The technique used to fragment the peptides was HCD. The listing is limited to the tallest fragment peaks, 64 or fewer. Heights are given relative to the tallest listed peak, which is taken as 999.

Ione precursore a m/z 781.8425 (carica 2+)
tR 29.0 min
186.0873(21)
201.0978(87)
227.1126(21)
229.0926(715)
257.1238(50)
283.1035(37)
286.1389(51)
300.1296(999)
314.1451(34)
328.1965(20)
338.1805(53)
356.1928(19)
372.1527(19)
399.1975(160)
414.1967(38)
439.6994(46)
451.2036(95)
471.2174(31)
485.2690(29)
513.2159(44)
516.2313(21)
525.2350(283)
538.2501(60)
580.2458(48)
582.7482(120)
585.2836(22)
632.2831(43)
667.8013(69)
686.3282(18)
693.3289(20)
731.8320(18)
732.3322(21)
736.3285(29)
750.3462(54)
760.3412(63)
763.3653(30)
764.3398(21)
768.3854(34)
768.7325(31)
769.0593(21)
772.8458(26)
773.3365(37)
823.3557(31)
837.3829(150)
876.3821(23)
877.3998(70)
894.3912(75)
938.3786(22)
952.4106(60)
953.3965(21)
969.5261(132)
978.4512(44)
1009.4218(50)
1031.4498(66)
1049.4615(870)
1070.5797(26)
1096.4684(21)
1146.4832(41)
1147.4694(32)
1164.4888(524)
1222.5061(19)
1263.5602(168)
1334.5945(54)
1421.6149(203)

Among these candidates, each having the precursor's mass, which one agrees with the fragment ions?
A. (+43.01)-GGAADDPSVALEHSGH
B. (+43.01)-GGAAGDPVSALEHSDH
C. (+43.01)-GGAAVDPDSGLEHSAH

(+43.01)-GGAAVDPDSGLEHSAH, listed as C.

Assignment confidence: very high, 99%
Labelled peaks: y2 = 227.1126; y3 = 314.1451; y4 = 451.2036; y5 = 580.2458; y6 = 693.3289; y7 = 750.3462; y8 = 837.3829; y9 = 952.4106; y10 = 1049.4615; y10²⁺ = 525.2350; y11 = 1164.4888; y11²⁺ = 582.7482; y12 = 1263.5602; y12²⁺ = 632.2831; y13 = 1334.5945; y13²⁺ = 667.8013; y15²⁺ = 731.8320; b3 = 229.0926; b4 = 300.1296; b5 = 399.1975; y10-H2O = 1031.4498; y10-H2O²⁺ = 516.2313; y11-H2O = 1146.4832; a3 = 201.0978; precursor-NH3²⁺ = 773.3365; internal-AVD = 286.1389; y15²⁺ iso1 = 732.3322